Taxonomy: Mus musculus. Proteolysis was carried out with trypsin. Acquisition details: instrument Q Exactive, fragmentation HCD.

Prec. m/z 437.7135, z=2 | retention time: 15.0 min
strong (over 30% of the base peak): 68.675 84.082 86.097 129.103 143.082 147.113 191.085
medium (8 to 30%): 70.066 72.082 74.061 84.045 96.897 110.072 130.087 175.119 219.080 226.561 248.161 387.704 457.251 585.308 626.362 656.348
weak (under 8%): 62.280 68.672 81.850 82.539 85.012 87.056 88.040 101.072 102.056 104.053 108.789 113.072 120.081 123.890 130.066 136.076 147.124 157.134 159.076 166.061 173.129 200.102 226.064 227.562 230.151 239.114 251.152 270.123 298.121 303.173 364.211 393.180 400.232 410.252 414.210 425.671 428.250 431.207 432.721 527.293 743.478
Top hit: SMAQGPQR
Estimated probability: 99%
Formula: C34H59N13O12S; Monoisotopic mass: 873.4127 Da; Bond coverage: 6 of 7; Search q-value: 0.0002; Precursor neutral mass: 873.412 Da; Order taken from the database: S1-M2
Peak assignments: 175.12 (y1 +R) | 303.17 (y2 +Q) | 400.23 (y3 +P) | 457.25 (y4 +G) | 585.31 (y5 +Q) | 656.35 (y6 +A) | 219.08 (b2 +SM) | 191.09 (a2) | 70.07 (immonium P) | 84.05 (immonium Q-NH3) | 101.07 (immonium Q) | 104.05 (immonium M)